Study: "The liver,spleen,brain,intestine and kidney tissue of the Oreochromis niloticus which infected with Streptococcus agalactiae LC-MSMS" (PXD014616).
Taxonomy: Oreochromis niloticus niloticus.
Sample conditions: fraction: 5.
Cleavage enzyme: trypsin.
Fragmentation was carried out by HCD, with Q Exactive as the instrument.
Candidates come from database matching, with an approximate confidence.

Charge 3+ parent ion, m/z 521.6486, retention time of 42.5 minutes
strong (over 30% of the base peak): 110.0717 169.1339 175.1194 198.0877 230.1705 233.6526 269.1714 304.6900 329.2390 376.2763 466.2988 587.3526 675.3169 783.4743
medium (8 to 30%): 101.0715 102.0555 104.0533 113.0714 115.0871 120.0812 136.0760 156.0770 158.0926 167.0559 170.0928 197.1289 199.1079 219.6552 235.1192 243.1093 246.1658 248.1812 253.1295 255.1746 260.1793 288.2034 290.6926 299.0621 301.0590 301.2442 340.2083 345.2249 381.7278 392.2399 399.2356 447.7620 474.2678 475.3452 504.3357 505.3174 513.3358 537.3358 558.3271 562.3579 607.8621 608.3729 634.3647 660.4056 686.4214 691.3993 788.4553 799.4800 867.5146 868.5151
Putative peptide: (+229.16)-VHAAATPVLEGIR (0.99)
Modifications: a TMT 6/10/11-plex tag on the N-terminus | Molecular formula: C67[13C]4H120N19[15N]O19 | Monoisotopic mass: 1561.9143 Da | Mass error: +6.2 ppm | Explained intensity: 54% | Neutral mass: 1561.924 Da | Order not fixed by the main ion series: none
Interpreted peaks: 175.1194 -> y(1); 288.2034 -> y(2); 345.2249 -> y(3); 474.2678 -> y(4); 587.3526 -> y(5); 686.4214 -> y(6); 783.4743 -> y(7); 392.2399 -> y(7)^2; 329.2390 -> b(1); 466.2988 -> b(2); 233.6526 -> b(2)^2; 537.3358 -> b(3); 269.1714 -> b(3)^2; 608.3729 -> b(4); 304.6900 -> b(4)^2; 340.2083 -> b(5)^2; 158.0926 -> y(1)-NH3; 381.7278 -> b(6)-H2O^2; 301.2442 -> a(1); 169.1339 -> PV-CO internal; 197.1289 -> PV internal; 199.1079 -> TP internal; 102.0555 -> imm. E; 110.0717 -> imm. H; 230.1705 -> cleaved tag